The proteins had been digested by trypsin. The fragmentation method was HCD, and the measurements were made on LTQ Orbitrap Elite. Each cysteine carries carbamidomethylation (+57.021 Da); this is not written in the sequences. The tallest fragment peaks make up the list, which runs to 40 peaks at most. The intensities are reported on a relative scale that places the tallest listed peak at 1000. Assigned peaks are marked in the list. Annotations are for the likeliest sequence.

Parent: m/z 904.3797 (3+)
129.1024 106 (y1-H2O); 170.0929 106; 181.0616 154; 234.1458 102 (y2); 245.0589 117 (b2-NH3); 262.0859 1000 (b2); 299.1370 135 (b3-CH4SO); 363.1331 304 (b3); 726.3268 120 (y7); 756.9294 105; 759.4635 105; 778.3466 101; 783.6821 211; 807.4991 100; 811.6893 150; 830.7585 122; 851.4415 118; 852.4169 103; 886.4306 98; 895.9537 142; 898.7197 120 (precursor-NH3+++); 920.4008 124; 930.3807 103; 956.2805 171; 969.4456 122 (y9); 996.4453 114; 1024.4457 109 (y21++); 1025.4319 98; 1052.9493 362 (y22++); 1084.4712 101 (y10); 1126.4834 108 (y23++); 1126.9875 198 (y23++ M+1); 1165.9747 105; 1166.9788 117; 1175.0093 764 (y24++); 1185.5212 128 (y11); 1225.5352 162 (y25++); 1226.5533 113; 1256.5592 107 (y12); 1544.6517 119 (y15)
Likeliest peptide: NM[Oxidation]TPFGGGNFGAGCAATDDKCGGFASK, probability 90%
Modifications: oxidation on M2
Chemical formula: C112H167N33O40S3
Calculated monoisotopic mass: 2710.1210 Da
Explained intensity: 63%
Backbone bonds with an ion: 12 of 26
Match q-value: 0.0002
Observed mass: 2710.117 Da
Order not fixed by the main ion series: N1-M2, G7-A12, G13-A15, D19-K20, C21-A25, S26-K27